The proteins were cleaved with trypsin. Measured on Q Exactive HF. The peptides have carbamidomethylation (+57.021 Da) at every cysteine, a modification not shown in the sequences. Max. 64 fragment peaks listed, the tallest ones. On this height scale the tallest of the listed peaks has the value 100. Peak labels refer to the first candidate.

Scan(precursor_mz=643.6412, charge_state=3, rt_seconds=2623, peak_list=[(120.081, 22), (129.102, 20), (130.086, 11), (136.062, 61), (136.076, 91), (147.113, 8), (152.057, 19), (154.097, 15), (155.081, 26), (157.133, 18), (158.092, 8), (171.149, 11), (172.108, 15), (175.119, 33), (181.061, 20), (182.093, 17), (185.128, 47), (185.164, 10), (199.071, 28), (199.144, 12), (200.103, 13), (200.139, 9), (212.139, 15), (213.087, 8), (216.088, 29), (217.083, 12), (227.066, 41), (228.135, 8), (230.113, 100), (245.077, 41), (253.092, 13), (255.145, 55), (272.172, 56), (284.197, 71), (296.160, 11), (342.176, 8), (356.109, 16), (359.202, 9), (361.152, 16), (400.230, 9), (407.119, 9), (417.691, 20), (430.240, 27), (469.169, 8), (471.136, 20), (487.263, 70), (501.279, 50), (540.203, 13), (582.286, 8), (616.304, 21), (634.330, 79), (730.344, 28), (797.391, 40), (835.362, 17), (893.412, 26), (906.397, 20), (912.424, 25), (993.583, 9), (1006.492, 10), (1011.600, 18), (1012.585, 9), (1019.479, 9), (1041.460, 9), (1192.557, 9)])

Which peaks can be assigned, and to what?
imm(Y) = 136.076, y1-17 = 158.092, a2 = 172.108, y1 = 175.119, b2-18 = 182.093, b2 = 200.103, AAS internal = 230.113, y2-17 = 255.145, y2 = 272.172, b3-17 = 296.160, y3-17 = 342.176, y3 = 359.202, b8-18(2+) = 417.691, y4 = 430.240, SEHD internal = 469.169, y5 = 501.279, b6-18 = 582.286, y6 = 616.304, y7 = 730.344, b8-17 = 835.362, y8 = 893.412, b9-17 = 906.397, y9 = 1006.492, b10-17 = 1019.479, y11 = 1192.557

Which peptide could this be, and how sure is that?
QALASEHDALYNDAASPR
Confidence: 99%
Runners-up: none in contention
Likely also present: EDEDYFSQPR (2+, m/z 643.27): b2 = 245.077, y3 = 400.230, y4 = 487.263, y5 = 634.330, y6 = 797.391, y7 = 912.424, y8 = 1041.460